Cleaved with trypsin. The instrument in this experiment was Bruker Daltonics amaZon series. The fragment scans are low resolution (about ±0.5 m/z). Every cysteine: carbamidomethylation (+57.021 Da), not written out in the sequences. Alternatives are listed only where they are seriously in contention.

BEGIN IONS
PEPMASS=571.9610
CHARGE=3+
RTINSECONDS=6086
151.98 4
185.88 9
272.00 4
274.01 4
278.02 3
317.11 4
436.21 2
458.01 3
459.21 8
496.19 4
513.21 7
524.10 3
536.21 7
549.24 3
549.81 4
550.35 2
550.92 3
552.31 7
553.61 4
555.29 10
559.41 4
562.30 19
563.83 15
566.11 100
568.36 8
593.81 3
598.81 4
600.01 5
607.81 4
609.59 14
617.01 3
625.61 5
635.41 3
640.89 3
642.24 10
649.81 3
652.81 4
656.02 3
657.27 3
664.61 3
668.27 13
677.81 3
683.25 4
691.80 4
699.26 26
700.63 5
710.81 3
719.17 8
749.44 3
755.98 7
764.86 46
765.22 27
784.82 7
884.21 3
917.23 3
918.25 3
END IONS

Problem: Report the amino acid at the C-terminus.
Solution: K, that is, lysine.

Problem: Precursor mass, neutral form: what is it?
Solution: From (m/z − 1.00728) × 3 we get 1712.861 Da.

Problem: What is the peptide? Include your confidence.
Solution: GQMVKPFEETAFAMK (99%)

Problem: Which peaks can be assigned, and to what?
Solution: 566.11 parent-H2O+++, 764.86 y13++, 699.26 y12++, 609.59 b11++, 668.27 y6, 185.88 b2, 459.21 b8++, 317.11 b3, 496.19 y4, 278.02 y2, 649.81 y11++

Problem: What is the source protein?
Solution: PpiC-type peptidyl-prolyl cis-trans isomerase (dsmv_2225, S7TWG7), residues 257 to 271.

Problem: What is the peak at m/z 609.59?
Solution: Peak at m/z 609.59, assigned b11++: the first 11 residues (GQMVKPFEETA), charge 2+.

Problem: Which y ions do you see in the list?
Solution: y2, y4, y6, y11, y12 and y13.